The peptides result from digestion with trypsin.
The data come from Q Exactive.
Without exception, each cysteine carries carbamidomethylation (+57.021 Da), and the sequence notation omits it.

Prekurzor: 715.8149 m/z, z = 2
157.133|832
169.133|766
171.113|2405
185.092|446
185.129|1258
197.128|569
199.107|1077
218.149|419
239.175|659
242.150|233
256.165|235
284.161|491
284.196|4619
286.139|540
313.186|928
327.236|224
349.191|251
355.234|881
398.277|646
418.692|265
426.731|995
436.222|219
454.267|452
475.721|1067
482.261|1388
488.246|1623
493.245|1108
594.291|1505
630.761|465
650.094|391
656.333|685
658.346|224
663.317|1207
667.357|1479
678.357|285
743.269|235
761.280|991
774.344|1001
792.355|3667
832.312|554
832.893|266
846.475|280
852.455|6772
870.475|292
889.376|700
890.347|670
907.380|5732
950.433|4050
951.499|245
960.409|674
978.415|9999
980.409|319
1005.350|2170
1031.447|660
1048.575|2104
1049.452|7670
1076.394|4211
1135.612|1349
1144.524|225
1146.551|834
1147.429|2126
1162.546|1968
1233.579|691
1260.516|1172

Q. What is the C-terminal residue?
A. Lysine [K].

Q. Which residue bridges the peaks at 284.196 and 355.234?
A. The gap equals 71.038 and corresponds to alanine (A), which has a residue mass of 71.037.

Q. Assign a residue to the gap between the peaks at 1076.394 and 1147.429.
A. The match is alanine (A): gap 71.035, residue mass 71.037.

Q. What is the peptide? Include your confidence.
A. GILAADES(ph)TGSMAK
ID confidence: firm

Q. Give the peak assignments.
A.
int(LA-CO) 157.133
b2 171.113
int(LA) 185.129
y2 218.149
int(LAA) 256.165
b3 284.196
y3 349.191
b4 355.234
y4 436.222
y5 493.245
y6 594.291
y12++ 630.761
y7-H3PO4 663.317
y8-H3PO4 792.355
y9-H3PO4 907.380
y10-H3PO4 978.415
y9 1005.350
y11-H3PO4 1049.452
y10 1076.394
y11 1147.429
y12-H3PO4 1162.546
y12 1260.516

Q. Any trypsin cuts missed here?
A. Count: 0.

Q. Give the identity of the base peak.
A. m/z 978.415: y10-H3PO4, the last 10 residues (ADESTGSMAK), charge 1+ after loss of phosphoric acid.